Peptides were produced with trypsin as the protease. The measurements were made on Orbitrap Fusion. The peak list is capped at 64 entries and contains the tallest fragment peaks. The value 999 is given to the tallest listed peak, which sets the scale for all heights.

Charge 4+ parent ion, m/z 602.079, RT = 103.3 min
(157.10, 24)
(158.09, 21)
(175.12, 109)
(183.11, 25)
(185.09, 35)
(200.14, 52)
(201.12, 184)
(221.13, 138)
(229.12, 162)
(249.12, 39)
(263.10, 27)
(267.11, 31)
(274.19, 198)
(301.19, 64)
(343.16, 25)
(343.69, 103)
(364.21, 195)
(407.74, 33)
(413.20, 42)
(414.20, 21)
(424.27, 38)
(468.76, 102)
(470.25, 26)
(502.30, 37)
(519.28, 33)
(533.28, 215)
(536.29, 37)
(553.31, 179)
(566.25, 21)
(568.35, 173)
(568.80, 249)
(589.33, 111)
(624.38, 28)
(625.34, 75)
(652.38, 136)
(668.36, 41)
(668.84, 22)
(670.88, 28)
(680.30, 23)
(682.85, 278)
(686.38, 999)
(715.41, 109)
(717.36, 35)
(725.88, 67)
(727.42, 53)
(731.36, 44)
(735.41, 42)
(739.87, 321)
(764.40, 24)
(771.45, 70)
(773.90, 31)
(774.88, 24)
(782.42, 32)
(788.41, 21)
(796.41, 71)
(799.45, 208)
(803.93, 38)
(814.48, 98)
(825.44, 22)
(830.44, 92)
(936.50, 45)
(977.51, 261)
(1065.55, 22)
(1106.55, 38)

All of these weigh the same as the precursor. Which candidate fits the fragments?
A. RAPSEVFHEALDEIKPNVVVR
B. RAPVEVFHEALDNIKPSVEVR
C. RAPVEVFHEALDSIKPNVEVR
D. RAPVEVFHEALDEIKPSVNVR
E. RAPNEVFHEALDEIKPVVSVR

RAPVEVFHEALDNIKPSVEVR, option B. Matched b and y fragment ions: 3 for A, 26 for B, 19 for C, 17 for D and 2 for E.

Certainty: very high
Fragment ions:
157.10 → int. PS-CO
158.09 → y1-NH3
175.12 → y1
185.09 → int. PS
201.12 → int. VE-CO
229.12 → int. VE
267.11 → int. HE
274.19 → y2
343.16 → int. LDN
343.69 → y6^2
407.74 → y7^2
413.20 → int. PSVE
414.20 → int. ALDN
424.27 → b4
468.76 → b8^2
502.30 → y4
533.28 → b9^2
536.29 → y14^3
553.31 → b5
568.80 → b10^2
589.33 → y5
624.38 → a6
625.34 → b11^2
652.38 → b6
668.36 → b18^3
670.88 → y12^2
682.85 → b12^2
686.38 → y6
731.36 → b13-NH3^2
735.41 → y13^2
739.87 → b13^2
771.45 → a7
782.42 → b7-NH3
796.41 → b14^2
799.45 → b7
803.93 → y14^2
814.48 → y7
936.50 → b8
1065.55 → b9